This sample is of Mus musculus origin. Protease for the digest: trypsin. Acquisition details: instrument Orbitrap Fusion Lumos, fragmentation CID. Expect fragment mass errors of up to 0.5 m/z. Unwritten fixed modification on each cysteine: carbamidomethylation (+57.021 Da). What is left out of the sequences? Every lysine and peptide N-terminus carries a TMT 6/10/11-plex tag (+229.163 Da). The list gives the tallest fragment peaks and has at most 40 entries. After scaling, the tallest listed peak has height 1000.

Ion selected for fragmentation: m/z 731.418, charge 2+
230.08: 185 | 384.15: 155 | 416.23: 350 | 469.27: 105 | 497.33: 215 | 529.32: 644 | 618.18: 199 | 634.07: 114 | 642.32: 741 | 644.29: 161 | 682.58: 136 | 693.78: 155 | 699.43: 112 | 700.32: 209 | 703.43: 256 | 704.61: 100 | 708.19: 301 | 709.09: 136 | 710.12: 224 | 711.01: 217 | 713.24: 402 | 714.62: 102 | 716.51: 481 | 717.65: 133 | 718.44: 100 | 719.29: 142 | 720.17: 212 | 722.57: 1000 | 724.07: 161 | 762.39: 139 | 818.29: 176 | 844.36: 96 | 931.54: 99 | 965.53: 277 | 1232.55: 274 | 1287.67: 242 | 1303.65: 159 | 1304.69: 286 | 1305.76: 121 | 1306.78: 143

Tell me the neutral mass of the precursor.
1460.821 Da [(m/z − 1.00728) × 2].

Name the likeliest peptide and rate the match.
PGLFSLSLNER
P(correct): 99%
Other candidates: -

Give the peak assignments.
384.15 is b2; 469.27 is a3; 497.33 is b3; 618.18 is y5; 644.29 is b4; 713.24 is b5-H2O; 722.57 is precursor-H2O++; 818.29 is y7; 844.36 is b6; 931.54 is b7; 965.53 is y8; 1287.67 is b10

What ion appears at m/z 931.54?
m/z 931.54 is labelled b7, which refers to the first 7 residues (PGLFSLS), charge 1+.

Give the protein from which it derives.
Acid ceramidase (Asah1, Q9WV54), residues 215 to 225.

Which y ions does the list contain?
y5, y7 and y8.

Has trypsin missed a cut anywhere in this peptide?
None.